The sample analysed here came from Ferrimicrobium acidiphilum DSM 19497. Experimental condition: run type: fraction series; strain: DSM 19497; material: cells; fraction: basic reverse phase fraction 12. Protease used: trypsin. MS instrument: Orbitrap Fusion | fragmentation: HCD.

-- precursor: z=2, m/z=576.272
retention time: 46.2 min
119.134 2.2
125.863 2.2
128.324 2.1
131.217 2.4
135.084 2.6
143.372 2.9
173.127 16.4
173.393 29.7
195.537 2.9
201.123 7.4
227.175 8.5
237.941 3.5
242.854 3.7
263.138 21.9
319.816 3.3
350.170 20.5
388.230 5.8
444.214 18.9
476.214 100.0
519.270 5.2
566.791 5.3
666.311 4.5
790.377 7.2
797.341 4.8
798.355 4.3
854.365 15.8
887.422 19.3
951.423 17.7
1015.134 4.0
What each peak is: y4 at 388.230, y5 at 519.270, y6 at 666.311, y7 at 797.341, y8 at 854.365, y9 at 951.423, y9++ at 476.214, b2 at 201.123, y9-CH4SO at 887.422, y9-CH4SO++ at 444.214, a2 at 173.127
Top candidate: SLPGMM[Oxidation]MAAAR - 95%
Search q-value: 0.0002
Source protein: Dihydroxy-acid dehydratase (ilvD, A0A0D8FWM1)
Protein positions: 130-140
Species: Ferrimicrobium acidiphilum
Precursor neutral mass: 1150.529 Da
Order taken from the database: S1-L2, A8-R11